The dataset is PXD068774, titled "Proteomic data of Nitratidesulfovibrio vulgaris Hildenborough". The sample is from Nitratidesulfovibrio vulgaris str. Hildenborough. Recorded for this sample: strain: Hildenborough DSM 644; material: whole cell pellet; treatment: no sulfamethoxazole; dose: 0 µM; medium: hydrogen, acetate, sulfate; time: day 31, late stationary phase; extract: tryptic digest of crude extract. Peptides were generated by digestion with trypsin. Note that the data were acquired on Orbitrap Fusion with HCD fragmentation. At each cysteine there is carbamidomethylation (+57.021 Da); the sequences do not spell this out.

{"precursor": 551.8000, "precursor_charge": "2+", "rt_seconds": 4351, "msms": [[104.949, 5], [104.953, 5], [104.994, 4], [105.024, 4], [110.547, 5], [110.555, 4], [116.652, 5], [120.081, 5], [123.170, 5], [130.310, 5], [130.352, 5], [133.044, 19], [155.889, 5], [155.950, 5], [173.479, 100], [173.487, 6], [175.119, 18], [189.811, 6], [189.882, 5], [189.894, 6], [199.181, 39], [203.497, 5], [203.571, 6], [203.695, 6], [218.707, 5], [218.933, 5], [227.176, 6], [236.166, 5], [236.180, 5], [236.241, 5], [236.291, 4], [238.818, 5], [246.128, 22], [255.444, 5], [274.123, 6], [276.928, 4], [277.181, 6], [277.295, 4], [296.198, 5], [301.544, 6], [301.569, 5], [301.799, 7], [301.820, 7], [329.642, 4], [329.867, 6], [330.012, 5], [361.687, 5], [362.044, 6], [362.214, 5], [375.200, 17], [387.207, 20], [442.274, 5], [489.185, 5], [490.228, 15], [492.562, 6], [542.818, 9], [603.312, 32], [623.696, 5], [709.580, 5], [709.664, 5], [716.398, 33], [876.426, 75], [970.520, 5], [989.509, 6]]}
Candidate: LLCLLDAER (confident)
Molecular formula: C47H83N13O15S
Precursor error: +0.2 ppm
From protein: Uncharacterized protein (DVU_3219, Q725H7)
Location: 175-183
Observed mass: 1101.585 Da
Residues whose order the peaks leave open: A7-E8
Peak assignments: y(7) 876.426, a(2) 199.181, y(6) 716.398, y(5) 603.312, b(3) 387.207, imm C(cam) 133.044, y(1) 175.119, y(3) 375.200, y(4) 490.228, y(8) 989.509, b(2) 227.176